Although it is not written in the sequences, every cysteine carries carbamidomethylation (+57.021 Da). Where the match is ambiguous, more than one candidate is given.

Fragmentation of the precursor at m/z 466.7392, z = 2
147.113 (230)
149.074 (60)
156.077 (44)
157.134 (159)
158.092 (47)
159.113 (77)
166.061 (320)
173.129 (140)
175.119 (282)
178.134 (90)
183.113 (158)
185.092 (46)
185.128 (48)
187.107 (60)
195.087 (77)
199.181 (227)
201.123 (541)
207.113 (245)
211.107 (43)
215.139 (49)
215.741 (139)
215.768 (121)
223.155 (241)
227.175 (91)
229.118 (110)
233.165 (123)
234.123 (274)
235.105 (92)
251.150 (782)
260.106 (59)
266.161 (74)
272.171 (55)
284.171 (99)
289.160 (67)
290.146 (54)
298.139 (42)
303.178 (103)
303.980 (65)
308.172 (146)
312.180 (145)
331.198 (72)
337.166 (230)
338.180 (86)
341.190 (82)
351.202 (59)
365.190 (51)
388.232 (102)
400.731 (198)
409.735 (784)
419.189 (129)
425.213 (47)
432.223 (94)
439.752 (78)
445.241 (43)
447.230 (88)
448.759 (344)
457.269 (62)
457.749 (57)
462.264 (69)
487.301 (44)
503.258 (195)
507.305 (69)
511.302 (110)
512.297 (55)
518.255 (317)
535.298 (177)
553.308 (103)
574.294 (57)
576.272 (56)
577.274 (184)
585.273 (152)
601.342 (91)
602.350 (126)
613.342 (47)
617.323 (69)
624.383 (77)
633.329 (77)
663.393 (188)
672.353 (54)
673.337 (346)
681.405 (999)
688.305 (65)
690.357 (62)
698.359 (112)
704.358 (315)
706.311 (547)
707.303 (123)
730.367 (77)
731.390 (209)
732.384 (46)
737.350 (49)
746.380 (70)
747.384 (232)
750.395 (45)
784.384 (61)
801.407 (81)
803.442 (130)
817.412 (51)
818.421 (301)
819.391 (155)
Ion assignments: 175.12 -> y1+; 290.15 -> y2+; 419.19 -> y3+; 518.26 -> y4+; 617.32 -> y5+; 704.36 -> y6+; 229.12 -> b2+; 158.09 -> y1-NH3+; 211.11 -> b2-H2O+; 298.14 -> b3-H2O+; 201.12 -> a2+
Call: EVSVVEDR
Probability: 90%
Monoisotopic mass: 931.4611 Da | Precursor error: +3.0 ppm | Explained intensity: 13% | Bond coverage: 6 of 7 | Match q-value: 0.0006 | Protein match: EMILIN-2 (EMILIN2, A0A3Q1LL18) | Residues: 698-705 | Protein's organism: Bos taurus | Order taken from the database: E1-V2
Further peaks fit a co-eluting peptide: LHGLGLGHK (2+), giving 147.11 -> y1+; 251.15 -> b2+; 284.17 -> y2+; 308.17 -> b3+; 341.19 -> y3+; 511.30 -> y5+; 624.38 -> y6+; 681.41 -> y7+

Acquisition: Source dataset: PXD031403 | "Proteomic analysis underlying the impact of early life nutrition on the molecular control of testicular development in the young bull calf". Organism(s): Bos taurus. Recorded for this sample: material: testes parenchyma. Digestion of the proteins employed trypsin. The spectra come from Q Exactive, and fragmentation was by HCD.